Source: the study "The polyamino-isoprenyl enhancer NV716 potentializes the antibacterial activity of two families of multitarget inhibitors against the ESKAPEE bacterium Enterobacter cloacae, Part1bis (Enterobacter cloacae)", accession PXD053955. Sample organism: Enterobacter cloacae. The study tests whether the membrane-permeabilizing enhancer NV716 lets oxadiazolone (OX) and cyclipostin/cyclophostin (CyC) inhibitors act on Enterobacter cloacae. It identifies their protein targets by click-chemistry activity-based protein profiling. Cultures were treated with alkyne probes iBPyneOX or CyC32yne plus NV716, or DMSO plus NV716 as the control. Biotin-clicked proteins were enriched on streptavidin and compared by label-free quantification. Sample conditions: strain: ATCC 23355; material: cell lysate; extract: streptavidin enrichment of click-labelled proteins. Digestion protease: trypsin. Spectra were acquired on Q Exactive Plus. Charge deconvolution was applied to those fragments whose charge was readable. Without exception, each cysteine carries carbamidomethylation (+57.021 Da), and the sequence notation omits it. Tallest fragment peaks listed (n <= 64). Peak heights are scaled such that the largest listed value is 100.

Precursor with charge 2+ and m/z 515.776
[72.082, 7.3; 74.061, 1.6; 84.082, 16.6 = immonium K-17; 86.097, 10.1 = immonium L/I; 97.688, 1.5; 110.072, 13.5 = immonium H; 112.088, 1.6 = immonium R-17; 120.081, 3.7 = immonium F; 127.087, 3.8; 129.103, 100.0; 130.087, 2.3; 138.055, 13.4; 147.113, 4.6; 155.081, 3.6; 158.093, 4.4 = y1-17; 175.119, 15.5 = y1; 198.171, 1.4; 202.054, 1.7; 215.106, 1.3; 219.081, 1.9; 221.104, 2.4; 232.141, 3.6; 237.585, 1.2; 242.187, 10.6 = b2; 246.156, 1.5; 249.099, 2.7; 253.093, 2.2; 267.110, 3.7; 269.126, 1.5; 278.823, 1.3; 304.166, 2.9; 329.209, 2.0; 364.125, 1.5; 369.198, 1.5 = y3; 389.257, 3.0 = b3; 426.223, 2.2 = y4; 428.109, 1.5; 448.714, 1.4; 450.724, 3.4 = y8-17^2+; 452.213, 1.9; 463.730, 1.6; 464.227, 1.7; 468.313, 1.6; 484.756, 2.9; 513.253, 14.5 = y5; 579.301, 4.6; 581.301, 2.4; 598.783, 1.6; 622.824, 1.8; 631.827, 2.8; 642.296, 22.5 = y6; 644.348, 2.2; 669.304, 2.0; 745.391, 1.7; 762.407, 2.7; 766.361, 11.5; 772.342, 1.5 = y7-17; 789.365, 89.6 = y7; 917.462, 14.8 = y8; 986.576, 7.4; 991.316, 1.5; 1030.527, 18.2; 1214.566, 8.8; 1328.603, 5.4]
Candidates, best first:
1. LKFESGGHR [0.99]
Mods: none; Share of listed intensity explained: 47%; Cleavages seen: 7 of 8; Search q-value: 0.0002; From protein: Peptide chain release factor 1 (prfA, A0AB37VKP7); Protein positions: 175-183; Species: Enterobacter cloacae